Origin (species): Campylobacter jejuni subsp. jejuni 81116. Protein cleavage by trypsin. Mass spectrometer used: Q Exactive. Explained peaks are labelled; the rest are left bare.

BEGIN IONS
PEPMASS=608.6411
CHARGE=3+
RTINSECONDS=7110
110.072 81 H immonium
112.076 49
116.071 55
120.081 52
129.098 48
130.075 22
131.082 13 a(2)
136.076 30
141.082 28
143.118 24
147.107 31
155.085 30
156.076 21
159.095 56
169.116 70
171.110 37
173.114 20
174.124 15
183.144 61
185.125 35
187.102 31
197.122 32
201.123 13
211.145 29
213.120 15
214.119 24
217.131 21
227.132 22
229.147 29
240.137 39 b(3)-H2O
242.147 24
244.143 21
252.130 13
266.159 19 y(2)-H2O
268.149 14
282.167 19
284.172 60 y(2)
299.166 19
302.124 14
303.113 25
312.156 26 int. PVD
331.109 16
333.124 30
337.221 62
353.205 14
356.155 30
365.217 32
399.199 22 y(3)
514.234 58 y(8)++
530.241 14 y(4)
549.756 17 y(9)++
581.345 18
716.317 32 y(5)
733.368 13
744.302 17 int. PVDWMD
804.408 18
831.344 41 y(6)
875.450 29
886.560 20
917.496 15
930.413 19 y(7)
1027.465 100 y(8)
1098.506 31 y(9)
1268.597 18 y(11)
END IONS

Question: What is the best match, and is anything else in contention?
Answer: ASVNALGLAPVDWMDHK, secure, 99%